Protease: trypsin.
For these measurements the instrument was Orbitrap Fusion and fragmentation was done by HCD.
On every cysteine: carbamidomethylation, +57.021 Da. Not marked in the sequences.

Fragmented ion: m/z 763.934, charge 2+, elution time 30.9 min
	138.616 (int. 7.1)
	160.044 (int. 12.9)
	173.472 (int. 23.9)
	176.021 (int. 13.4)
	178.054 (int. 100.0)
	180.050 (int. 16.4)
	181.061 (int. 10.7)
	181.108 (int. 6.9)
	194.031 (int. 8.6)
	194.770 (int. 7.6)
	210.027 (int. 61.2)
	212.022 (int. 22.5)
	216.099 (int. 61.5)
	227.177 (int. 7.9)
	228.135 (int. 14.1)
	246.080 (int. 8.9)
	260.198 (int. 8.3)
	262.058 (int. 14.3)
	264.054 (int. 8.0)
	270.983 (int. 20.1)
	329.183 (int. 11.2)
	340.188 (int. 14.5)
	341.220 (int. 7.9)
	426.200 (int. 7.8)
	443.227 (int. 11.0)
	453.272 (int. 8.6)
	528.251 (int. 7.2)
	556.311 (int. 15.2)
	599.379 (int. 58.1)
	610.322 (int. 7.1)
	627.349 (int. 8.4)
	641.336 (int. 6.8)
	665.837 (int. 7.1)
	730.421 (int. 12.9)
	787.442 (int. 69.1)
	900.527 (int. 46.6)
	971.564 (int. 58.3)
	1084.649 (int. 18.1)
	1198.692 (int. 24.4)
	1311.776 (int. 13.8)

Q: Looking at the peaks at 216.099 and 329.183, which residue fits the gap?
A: Between the peaks lies a gap of 113.084, matching leucine or isoleucine (L/I), for which the residue mass is 113.084.

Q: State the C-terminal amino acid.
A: Lysine, symbol K.

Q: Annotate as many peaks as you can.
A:
216.099 b2
228.135 int LN
260.198 y2
329.183 b3
340.188 int PLE
341.220 int LNL
426.200 b4-NH3
443.227 b4
453.272 int PLEI
556.311 b5
599.379 y5
610.322 b6-NH3
627.349 b6
730.421 y6
787.442 y7
900.527 y8
971.564 y9
1084.649 y10
1198.692 y11
1311.776 y12

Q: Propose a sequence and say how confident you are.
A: SQLNLAIGMPLEIK
ID confidence: near certain